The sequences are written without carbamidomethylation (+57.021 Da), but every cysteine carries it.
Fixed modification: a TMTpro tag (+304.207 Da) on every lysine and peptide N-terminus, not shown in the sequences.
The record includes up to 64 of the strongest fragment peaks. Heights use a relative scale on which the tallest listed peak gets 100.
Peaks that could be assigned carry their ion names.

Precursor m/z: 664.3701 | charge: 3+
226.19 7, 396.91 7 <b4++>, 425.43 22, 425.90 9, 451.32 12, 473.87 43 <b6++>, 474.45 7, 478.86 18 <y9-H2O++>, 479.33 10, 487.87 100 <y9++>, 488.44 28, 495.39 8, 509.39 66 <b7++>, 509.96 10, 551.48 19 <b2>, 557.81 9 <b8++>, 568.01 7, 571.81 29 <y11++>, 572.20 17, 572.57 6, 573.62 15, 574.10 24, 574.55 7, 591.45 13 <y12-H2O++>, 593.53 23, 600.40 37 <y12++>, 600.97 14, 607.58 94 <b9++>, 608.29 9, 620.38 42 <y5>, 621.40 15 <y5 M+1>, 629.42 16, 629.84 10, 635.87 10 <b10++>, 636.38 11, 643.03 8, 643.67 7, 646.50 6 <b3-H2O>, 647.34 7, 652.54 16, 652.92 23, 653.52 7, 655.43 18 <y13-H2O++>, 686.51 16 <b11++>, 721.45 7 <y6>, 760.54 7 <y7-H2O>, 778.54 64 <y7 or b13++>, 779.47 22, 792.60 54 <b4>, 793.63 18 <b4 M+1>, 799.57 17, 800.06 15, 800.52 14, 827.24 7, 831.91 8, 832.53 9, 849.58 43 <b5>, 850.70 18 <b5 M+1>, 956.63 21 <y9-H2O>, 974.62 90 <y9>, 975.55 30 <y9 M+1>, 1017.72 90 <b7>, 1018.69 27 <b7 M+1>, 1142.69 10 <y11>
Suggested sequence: VFLQGPAPVGTPSFNR, 90%
Modified residues: only the fixed ones; Chemical formula: C86[13C]7H144N22[15N]2O24; Precursor error: -3.8 ppm; Cleavages seen: 9 of 15; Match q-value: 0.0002; Source protein: Ankyrin repeat and KH domain-containing protein 1 (ANKHD1, Q8IWZ3); Species: Homo sapiens; Precursor neutral mass: 1990.088 Da

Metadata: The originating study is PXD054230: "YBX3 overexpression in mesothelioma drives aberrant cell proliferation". Species: Homo sapiens. OOPS (AGPC phase partition) interfaces and inputs solubilised in RapiGest, reduced, alkylated, trypsin digested, TMTpro labelled, high-pH reverse-phase fractionated; nano-LC C18 on Orbitrap Eclipse, DDA with TMT MS2/MS3. Sample conditions: material: cultured cells; extract: OOPS interface (RNA-bound proteins); mixed conditions: mesothelioma patient-derived cell lines 7T, 8T, 13T and healthy primary control cells. Digestion was done with trypsin. MS2 fragmentation method: CID. MS2 resolution: low (0.5 m/z tolerance).